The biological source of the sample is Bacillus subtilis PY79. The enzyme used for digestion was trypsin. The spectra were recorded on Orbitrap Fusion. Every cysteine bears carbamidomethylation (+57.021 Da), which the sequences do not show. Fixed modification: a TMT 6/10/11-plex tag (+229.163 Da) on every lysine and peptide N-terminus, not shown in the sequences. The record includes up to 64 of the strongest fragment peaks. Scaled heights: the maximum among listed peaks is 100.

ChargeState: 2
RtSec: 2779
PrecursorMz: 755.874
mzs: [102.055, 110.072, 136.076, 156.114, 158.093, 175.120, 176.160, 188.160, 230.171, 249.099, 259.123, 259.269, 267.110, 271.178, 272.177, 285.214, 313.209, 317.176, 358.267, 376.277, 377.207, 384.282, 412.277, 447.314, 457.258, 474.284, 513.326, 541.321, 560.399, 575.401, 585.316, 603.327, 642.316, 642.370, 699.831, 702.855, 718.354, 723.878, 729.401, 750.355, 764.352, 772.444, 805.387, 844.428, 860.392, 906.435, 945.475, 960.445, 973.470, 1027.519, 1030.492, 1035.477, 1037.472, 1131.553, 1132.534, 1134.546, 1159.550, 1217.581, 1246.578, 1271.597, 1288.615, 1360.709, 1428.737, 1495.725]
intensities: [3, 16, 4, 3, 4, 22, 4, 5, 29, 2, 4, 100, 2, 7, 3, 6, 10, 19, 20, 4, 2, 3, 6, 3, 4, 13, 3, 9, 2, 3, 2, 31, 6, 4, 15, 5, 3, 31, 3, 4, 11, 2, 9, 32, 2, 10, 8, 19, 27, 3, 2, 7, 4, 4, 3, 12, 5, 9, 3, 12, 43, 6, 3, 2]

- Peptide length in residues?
  Residues: 10.

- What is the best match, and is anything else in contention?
  M(+15.99)VETSDEWIR
Confidence in the match: 0.99
Next best: n/a

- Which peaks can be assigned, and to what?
  175.120 y_1 +R
474.284 y_3 +WI
603.327 y_4 +E
718.354 y_5 +D
805.387 y_6 +S
906.435 y_7 +T
1035.477 y_8 +E
1134.546 y_9 +V
377.207 b_1 +M(+15.99)
1037.472 b_7
158.093 y_1-NH3
271.178 y_2-NH3
457.258 y_3-NH3
585.316 y_4-H2O
412.277 b_2-CH4SO
541.321 b_3-CH4SO
642.370 b_4-CH4SO
729.401 b_5-CH4SO
844.428 b_6-CH4SO
973.470 b_7-CH4SO
1159.550 b_8-CH4SO
723.878 parent-CH4SO++
102.055 immonium E
230.171 whole tag

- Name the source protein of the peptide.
  Beta-ketoacyl-[acyl-carrier-protein] synthase III 1 (fabHA, O34746), residues 25 to 34.